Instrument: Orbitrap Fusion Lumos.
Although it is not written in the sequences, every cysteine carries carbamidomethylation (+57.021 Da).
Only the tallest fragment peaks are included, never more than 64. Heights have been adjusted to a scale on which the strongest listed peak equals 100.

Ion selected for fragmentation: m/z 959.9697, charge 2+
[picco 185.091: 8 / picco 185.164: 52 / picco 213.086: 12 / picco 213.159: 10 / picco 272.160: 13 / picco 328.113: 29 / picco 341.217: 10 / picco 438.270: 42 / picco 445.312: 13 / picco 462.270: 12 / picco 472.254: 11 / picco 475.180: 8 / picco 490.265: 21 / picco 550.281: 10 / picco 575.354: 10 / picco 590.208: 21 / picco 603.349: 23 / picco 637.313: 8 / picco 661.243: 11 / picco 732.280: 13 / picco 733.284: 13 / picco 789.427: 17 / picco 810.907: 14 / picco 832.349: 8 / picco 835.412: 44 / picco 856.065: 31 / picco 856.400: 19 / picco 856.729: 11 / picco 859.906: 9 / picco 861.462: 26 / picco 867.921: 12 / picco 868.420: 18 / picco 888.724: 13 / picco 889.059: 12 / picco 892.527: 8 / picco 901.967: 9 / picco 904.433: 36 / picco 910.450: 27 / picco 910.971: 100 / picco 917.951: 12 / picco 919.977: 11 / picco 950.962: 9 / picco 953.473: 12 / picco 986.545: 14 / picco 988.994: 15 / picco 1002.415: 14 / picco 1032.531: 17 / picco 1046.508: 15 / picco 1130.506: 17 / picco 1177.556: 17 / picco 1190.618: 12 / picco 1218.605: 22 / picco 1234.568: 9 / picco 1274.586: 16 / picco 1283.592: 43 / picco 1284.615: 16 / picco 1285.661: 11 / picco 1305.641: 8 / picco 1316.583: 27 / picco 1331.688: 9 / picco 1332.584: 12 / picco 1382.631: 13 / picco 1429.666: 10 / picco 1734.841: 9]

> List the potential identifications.
TGIFALWKS[Phospho]PTSSSTQK
Match confidence: almost certain, 99%
Could also be: none

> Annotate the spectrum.
ion	m/z
y5	550.281
y6	637.313
y8	835.412
y9	1002.415
y10	1130.506
y11	1316.583
y12	1429.666
b3	272.160
b5	490.265
b6	603.349
b7	789.427
y9-98	904.433
y10-98	1032.531
y11-98	1218.605
y12-98	1331.688
b5-18	472.254
b9-98	986.545
a5	462.270
a6	575.354
prec-98^2	910.971
prec-18^2	950.962

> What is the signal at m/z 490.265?
The ion at m/z 490.265 is b5, corresponding to the first 5 residues (TGIFA), charge 1+.

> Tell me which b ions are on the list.
b3, b5, b6 and b7.